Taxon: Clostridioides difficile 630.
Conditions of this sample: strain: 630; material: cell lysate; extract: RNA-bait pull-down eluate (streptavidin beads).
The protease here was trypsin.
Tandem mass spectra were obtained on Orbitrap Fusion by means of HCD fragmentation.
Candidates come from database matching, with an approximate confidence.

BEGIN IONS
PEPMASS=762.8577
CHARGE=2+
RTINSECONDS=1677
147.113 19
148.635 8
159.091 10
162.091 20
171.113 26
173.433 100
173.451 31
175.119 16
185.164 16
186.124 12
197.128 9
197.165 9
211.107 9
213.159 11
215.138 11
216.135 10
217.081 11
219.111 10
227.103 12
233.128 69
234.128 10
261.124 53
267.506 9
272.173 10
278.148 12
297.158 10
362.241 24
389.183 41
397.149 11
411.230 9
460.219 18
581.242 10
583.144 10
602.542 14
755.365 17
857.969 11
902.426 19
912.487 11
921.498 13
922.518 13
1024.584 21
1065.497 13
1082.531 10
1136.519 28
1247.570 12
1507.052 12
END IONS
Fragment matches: 147.113 [y1] | 362.241 [y3] | 755.365 [y6] | 902.426 [y7] | 1065.497 [y8] | 1136.519 [y9] | 261.124 [b2] | 389.183 [b3] | 460.219 [b4] | 1247.570 [y10-NH3] | 162.091 [a1] | 233.128 [a2]
Best match: [Delta:H(2)C(2)]-YAQAYFDYDSKK
Chance of being right: 0.90
Also possible: none in contention
Calculated monoisotopic mass: 1523.6933 Da
Precursor mass error: +5.0 ppm
Explained intensity: 40%
Bond coverage: 7 of 11
Source protein: Pyruvate:ferredoxin oxidoreductase (pfo, Q183B6)
Protein positions: 447-458
Organism: Clostridioides difficile